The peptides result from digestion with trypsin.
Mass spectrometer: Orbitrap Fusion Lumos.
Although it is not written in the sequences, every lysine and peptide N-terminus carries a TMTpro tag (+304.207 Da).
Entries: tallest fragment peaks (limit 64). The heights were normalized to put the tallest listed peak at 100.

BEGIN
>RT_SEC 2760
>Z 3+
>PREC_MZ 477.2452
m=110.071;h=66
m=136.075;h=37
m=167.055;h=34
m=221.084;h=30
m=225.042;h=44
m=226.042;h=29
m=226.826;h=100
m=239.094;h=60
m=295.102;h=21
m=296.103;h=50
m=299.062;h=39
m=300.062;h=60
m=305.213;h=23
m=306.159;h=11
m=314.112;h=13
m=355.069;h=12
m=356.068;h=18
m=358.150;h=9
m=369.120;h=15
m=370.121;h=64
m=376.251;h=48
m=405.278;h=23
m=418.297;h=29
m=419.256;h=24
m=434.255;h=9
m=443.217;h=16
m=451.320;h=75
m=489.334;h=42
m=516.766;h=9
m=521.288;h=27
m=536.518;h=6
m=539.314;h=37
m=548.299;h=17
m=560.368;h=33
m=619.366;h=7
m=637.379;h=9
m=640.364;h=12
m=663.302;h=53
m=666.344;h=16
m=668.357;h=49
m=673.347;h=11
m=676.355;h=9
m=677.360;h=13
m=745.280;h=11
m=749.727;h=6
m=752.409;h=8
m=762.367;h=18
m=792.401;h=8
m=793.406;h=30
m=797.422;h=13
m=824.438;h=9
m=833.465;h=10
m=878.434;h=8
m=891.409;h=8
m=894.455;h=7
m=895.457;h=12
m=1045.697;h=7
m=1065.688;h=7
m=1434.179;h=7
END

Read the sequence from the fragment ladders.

The precursor at m/z 477.2452 with charge 3+ has a neutral mass of 1428.714 Da.

Here is the y series, read from the C-terminus and starting from water plus a proton (19.018):
y2 306.159: +287.141 = possibly M + R, or T + W (order not shown)
y3 443.217: +137.058 = H
y5 663.302: +220.085 = possibly G + Y (order not shown)
y6 762.367: +99.065 = V
y7 891.409: +129.042 = E
From the final y ion to the whole peptide (MH+): 538.31 = possibly A + Y, or F + S, or H + P, after taking off the terminal +304.21 (order not shown)

In the b series, reading runs from the N-terminus and begins at a proton (1.007):
b1 376.251: +375.244 = A with the terminal +304.21
b2 539.314: +163.063 = Y
b3 668.357: +129.043 = E
b5 824.438: +156.081 = possibly G + V (order not shown)

From b 824.438, y 663.302 and the neutral mass: 57.01 = G
From b 824.438, y 443.217 and the neutral mass: 163.07 = Y

What the steps support is AYEVGYH{287.141}; they leave the rest open.

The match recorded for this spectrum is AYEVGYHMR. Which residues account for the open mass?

- MR: calculated 287.142, observed 287.141
Its calculated mass is 1428.714 Da, and the precursor gives 1428.714.

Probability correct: 99%
Marked peaks:
306.159 y2
443.217 y3
663.302 y5
762.367 y6
891.409 y7
376.251 b1
539.314 b2
668.357 b3
824.438 b5
640.364 a3
358.150 int GYH
110.071 H immonium
136.075 Y immonium
305.213 cleaved tag